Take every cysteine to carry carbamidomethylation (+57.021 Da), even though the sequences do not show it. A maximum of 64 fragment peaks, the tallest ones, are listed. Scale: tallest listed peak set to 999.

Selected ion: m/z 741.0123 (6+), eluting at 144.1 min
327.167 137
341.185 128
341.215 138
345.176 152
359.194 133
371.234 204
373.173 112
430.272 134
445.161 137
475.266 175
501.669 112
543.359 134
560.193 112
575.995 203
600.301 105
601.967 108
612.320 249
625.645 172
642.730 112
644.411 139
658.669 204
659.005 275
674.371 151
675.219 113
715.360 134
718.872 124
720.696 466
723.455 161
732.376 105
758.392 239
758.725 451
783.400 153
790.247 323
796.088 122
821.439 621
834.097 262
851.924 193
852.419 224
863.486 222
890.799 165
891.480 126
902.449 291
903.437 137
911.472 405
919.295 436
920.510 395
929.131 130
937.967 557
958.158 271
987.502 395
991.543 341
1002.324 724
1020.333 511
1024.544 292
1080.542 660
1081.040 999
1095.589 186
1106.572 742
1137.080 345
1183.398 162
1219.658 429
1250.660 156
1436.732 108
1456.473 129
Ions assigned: 475.266 [y4]; 612.320 [y5 +H]; 911.472 [y8 +GLE]; 1024.544 [y9 +L]; 1095.589 [y10 +A]; 1436.732 [y13 +FGH]; 718.872 [y13^2]; 783.400 [y14^2 +E]; 851.924 [y15^2 +H]; 902.449 [y16^2 +T]; 601.967 [y16^3]; 937.967 [y17^2 +A]; 625.645 [y17^3]; 987.502 [y18^2 +V]; 658.669 [y18^3]; 1080.542 [y19^2 +W]; 720.696 [y19^3]; 1137.080 [y20^2 +L]; 758.392 [y20^3]; 796.088 [y21^3 +L]; 1250.660 [y22^2 +N]; 834.097 [y22^3]; 890.799 [y24^3 +GI]; 929.131 [y25^3 +D]; 958.158 [y26^3 +S]; 445.161 [b3 +CHF]; 560.193 [b4 +D]; 675.219 [b5 +D]; 790.247 [b6 +D]; 919.295 [b7 +E]; 1020.333 [b8 +T]; 1183.398 [b9 +Y]; 642.730 [b10^2 +T]; 1002.324 [b8-H2O]; 501.669 [b8-H2O^2]; 373.173 [int(DGIS)]; 659.005 [y18^3 isotope]; 758.725 [y20^3 isotope]; 852.419 [y15^2 isotope]; 1081.040 [y19^2 isotope]
Suggested sequence: CHFDDDETYTDGISDGINLLWVATHEFGHALGLEHSNVR - 0.99
PTMs: only the fixed ones | Molecular formula: C194H282N54O65S | Precursor error: +3.6 ppm | Matched intensity: 68% | Bonds covered: 26 of 38 | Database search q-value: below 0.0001 | Observed mass: 4440.030 Da | Order taken from the database: C1-F3, D11-I13, G16-I17, F27-H29, G32-E34, S36-R39

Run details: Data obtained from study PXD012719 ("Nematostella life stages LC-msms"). Derived from Nematostella vectensis. The digest was prepared with trypsin. Instrument: Q Exactive; fragmentation: HCD.